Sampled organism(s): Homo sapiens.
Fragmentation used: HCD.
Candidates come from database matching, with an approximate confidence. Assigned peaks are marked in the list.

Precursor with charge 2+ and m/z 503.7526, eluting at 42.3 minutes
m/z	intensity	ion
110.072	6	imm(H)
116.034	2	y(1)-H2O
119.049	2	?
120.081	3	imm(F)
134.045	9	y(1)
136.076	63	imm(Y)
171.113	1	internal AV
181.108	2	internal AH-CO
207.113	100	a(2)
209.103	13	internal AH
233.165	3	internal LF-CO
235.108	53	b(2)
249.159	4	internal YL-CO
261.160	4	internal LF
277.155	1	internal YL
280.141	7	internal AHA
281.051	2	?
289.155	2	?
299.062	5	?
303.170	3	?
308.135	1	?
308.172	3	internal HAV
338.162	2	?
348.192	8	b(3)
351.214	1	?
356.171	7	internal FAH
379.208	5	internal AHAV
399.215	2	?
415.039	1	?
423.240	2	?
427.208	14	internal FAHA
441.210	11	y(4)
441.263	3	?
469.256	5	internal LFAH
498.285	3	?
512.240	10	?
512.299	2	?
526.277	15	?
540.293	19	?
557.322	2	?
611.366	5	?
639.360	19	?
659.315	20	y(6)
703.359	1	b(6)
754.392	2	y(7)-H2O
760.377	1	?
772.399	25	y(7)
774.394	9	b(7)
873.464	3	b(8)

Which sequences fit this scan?
AYLFAHAVD
Probability correct: 99%

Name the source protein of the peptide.
Pre-rRNA-processing protein TSR1 homolog (TSR1, Q2NL82), residues 251 to 259.

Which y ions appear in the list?
y1, y4, y6 and y7.